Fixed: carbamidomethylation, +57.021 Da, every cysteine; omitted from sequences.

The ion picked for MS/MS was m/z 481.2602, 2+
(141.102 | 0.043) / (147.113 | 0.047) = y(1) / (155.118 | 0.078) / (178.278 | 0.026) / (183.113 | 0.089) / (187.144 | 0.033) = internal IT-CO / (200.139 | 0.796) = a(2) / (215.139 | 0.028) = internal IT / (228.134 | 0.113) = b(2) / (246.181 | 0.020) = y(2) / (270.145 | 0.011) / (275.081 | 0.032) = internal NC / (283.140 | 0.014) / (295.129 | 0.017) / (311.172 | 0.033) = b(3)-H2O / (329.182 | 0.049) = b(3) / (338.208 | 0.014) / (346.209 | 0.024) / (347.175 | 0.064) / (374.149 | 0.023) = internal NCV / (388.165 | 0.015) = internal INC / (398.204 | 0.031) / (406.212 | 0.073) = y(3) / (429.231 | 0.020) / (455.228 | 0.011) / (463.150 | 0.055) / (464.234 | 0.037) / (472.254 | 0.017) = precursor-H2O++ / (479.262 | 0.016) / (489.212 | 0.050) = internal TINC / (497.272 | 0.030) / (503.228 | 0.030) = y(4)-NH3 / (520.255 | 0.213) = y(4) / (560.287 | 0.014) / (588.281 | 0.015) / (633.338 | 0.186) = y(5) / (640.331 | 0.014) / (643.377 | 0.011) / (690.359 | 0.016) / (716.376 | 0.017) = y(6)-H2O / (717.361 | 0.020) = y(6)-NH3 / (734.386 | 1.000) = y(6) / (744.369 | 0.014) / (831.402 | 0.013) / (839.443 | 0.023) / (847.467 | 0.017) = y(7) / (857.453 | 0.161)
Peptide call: NITINCVK
ID confidence: 0.99
Competing matches: none in contention
Mods: only the fixed ones
Formula: C40H72N12O13S
Calculated monoisotopic mass: 960.5063 Da
Intensity explained: 77%
Bond coverage: 7 of 7
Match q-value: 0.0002
Neutral mass: 960.506 Da

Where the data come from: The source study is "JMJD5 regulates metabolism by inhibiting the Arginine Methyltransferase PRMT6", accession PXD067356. Species listed for the study: Homo sapiens and Mus musculus. Proteins were digested with trypsin. Instrument = Orbitrap Fusion Lumos; fragmentation = HCD.